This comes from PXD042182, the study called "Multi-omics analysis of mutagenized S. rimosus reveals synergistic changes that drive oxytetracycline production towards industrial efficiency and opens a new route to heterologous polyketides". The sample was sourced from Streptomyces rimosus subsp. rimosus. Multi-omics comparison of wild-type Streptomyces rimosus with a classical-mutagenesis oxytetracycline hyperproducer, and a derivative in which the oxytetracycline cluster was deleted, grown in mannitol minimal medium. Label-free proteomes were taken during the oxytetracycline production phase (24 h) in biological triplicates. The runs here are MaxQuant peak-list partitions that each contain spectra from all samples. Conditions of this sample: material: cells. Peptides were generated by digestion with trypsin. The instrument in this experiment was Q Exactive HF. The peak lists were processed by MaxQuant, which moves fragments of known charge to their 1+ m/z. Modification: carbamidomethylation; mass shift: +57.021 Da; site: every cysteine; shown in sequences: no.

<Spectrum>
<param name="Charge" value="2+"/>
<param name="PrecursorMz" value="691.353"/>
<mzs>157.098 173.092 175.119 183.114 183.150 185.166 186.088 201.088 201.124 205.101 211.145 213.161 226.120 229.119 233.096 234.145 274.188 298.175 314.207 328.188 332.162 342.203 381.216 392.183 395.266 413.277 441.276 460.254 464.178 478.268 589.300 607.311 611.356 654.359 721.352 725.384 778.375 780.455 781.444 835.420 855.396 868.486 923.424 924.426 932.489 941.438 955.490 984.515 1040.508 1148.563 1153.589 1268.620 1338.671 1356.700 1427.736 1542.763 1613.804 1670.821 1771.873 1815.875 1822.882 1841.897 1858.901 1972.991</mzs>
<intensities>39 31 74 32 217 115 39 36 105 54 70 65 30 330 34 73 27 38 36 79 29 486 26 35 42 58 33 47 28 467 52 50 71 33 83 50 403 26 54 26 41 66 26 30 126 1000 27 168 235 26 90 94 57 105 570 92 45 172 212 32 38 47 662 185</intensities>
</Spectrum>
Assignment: IDLVYGNEPFSK
Est. probability: 0.99
PTMs: none
Formula: C64H96N14O20
Calculated mass: 1380.6925 Da
Bond coverage: 10 of 11
Protein: Exodeoxyribonuclease III (xthA, A0ABY3YW54)
Protein positions: 219-230
Order taken from the database: S11-K12
Ions assigned: 234.145 y2; 381.216 y3; 478.268 y4; 607.311 y5; 721.352 y6; 778.375 y7; 941.438 y8; 1040.508 y9; 1153.589 y10; 1268.620 y11; 229.119 b2; 342.203 b3; 441.276 b4; 1148.563 b10; 460.254 y4-H2O; 589.300 y5-H2O; 923.424 y8-H2O; 201.124 a2; 314.207 a3; 413.277 a4; 185.166 internal LV-CO; 213.161 internal LV; 328.188 internal DLV; 332.162 internal PFS; 464.178 internal YGNE; 924.426 y8-H2O isotope